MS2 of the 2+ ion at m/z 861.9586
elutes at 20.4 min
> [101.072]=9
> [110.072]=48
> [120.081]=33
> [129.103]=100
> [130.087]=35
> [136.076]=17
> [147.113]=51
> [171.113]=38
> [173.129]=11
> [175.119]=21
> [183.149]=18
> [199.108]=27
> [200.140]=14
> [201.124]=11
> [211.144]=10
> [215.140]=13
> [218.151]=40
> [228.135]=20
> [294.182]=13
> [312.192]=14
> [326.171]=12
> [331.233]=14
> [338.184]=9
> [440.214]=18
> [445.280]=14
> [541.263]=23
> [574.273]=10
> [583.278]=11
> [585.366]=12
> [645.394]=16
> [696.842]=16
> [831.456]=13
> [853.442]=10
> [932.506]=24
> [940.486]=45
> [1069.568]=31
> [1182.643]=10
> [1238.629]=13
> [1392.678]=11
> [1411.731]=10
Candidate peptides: {"TPINDLHTADSLNLAK": "high, 99%"}
Modified residues: none
Formula: C74H123N21O26
Mass error: +4.5 ppm
Matched intensity: 77%
Protein's organism: Homo sapiens
Residues the ladder does not order: T1-P2, N4-D5, A9-D10
Fragment matches:
> [101.072]=9 (?)
> [110.072]=48 (imm H)
> [120.081]=33 (?)
> [129.103]=100 (y1-H2O)
> [130.087]=35 (y1-NH3)
> [136.076]=17 (?)
> [147.113]=51 (y1)
> [171.113]=38 (a2)
> [173.129]=11 (?)
> [175.119]=21 (?)
> [183.149]=18 (PI-CO internal)
> [199.108]=27 (b2)
> [200.140]=14 (y2-H2O)
> [201.124]=11 (y2-NH3)
> [211.144]=10 (PI internal)
> [215.140]=13 (?)
> [218.151]=40 (y2)
> [228.135]=20 (IN internal)
> [294.182]=13 (b3-H2O)
> [312.192]=14 (b3)
> [326.171]=12 (?)
> [331.233]=14 (y3)
> [338.184]=9 (?)
> [440.214]=18 (PIND internal)
> [445.280]=14 (y4)
> [541.263]=23 (b5)
> [574.273]=10 (b11-H2O²⁺)
> [583.278]=11 (b11²⁺)
> [585.366]=12 (?)
> [645.394]=16 (y6)
> [696.842]=16 (b13²⁺)
> [831.456]=13 (y8)
> [853.442]=10 (p-NH3²⁺)
> [932.506]=24 (y9)
> [940.486]=45 (?)
> [1069.568]=31 (y10)
> [1182.643]=10 (y11)
> [1238.629]=13 (?)
> [1392.678]=11 (b13)
> [1411.731]=10 (y13)

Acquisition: This one is from Homo sapiens. The fragments were produced by HCD.